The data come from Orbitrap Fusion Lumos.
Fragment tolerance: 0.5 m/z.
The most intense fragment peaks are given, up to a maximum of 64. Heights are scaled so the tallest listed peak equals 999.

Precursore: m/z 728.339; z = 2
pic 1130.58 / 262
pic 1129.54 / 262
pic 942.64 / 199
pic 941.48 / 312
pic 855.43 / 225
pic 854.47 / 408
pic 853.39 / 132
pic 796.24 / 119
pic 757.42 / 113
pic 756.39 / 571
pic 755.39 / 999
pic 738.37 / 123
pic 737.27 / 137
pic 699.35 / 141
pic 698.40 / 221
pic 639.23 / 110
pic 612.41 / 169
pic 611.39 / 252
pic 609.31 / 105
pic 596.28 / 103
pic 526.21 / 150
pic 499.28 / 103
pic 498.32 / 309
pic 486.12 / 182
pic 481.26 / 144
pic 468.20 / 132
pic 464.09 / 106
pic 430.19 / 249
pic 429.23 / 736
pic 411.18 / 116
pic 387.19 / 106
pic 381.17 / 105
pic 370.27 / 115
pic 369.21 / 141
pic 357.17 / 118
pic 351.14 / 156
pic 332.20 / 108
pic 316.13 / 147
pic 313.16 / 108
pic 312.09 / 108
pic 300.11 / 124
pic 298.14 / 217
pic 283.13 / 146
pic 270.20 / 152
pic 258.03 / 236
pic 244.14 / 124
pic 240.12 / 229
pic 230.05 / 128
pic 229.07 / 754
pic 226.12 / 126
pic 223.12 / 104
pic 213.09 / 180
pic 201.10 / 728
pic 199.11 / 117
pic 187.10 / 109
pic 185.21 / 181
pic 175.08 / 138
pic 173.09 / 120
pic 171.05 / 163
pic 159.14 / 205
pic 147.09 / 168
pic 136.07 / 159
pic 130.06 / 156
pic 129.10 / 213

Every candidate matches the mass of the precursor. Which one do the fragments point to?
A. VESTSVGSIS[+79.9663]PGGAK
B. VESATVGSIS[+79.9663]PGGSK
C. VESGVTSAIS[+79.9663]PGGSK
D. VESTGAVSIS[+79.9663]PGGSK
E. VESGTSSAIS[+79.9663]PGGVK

A fits best. b and y ions that find a matching peak: 8 for A, 5 for B, 5 for C, 4 for D and 5 for E.

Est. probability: 95%
Peak identities: 129.10 [y1-H2O] | 147.09 [y1] | 201.10 [a2] | 229.07 [b2] | 298.14 [b3-H2O] | 316.13 [b3] | 332.20 [y4] | 411.18 [y5-H2O] | 429.23 [y5] | 430.19 [y5 M+1] | 486.12 [b5-H2O] | 498.32 [y6-H3PO4] | 499.28 [y6-H3PO4 M+1] | 596.28 [y6] | 611.39 [y7-H3PO4] | 698.40 [y8-H3PO4] | 755.39 [y9-H3PO4] | 756.39 [y9-H3PO4 M+1] | 796.24 [y8] | 853.39 [y9] | 854.47 [y10-H3PO4] | 855.43 [y10-H3PO4 M+1] | 941.48 [y11-H3PO4] | 942.64 [y11-H3PO4 M+1] | 1129.54 [y13-H3PO4]